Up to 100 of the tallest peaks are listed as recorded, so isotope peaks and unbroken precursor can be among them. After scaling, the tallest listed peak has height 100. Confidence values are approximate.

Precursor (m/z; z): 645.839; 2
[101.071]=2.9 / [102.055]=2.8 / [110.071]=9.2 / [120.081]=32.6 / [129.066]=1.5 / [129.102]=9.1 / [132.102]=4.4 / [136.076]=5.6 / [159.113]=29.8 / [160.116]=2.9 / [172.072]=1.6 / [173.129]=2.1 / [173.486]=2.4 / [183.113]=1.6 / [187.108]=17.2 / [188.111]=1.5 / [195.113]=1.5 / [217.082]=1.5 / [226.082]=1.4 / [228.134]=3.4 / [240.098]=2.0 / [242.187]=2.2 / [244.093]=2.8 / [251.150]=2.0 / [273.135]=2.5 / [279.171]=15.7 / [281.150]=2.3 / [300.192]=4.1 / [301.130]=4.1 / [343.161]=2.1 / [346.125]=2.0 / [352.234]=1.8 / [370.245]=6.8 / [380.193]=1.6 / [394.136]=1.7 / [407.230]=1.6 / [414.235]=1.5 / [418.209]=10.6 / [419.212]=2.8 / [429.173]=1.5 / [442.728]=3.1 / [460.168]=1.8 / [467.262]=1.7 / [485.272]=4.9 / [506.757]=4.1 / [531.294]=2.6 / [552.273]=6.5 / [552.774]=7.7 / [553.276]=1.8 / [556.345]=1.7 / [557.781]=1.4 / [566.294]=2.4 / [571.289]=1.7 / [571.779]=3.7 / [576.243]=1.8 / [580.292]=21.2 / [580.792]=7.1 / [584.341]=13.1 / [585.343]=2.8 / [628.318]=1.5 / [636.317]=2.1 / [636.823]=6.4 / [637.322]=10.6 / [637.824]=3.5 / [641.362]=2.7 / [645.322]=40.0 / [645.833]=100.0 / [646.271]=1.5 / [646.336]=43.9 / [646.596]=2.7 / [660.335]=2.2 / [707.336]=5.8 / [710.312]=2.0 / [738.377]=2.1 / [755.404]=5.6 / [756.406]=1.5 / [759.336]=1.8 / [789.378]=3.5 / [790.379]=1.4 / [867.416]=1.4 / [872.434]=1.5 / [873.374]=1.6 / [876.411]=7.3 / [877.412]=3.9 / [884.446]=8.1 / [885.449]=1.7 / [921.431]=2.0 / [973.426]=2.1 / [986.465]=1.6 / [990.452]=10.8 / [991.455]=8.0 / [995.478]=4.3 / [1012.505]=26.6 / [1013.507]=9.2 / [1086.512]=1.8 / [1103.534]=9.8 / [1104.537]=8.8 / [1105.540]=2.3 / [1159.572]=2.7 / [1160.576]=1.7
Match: KLQDVGNEQFL
Confidence in the match: 99%
Elemental formula: C57H91N15O19; Intensity explained: 36%; Backbone bonds with an ion: 9 of 10; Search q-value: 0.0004; Protein: Threonine synthase-like 1 (THNSL1, Q8IYQ7); Location: 102-112; Species: Homo sapiens; Observed mass: 1289.663 Da
Annotated peaks: 132.102 [y1], 279.171 [y2], 407.230 [y3], 707.336 [y6], 921.431 [y8], 242.187 [b2], 370.245 [b3], 485.272 [b4], 584.341 [b5], 641.362 [b6], 755.404 [b7], 884.446 [b8], 442.728 [b8 2+], 1012.505 [b9], 506.757 [b9 2+], 1159.572 [b10], 580.292 [b10 2+], 789.378 [y7-NH3], 352.234 [b3-H2O], 467.262 [b4-H2O], 738.377 [b7-NH3], 867.416 [b8-NH3], 995.478 [b9-NH3], 571.289 [b10-H2O 2+], 571.779 [b10-NH3 2+], 556.345 [a5], 637.322 [precursor-NH3 2+], 172.072 [int. GN], 244.093 [int. QD], 343.161 [int. QDV], 429.173 [int. GNEQ], 101.071 [immonium Q], 102.055 [immonium E], 120.081 [immonium F], 580.792 [b10 2+ iso1], 585.343 [b5 iso1], 637.824 [precursor-NH3 2+ iso1], 756.406 [b7 iso1], 790.379 [y7-NH3 iso1], 885.449 [b8 iso1], 1013.507 [b9 iso1], 1160.576 [b10 iso1]

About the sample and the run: Source species: Homo sapiens. Sample details: run type: fraction series; strain: SK-N-MC expressing HLA-A*02:01; material: cells; health: Ewing sarcoma; treatment: interferon gamma; dose: 100 IU/mL; time: 24 h; extract: HLA class I peptides (bb7.2 immunoprecipitation); fraction: 10. Peptides analyzed as is, no protease digest. Fragmentation by HCD; spectra measured on Orbitrap Fusion.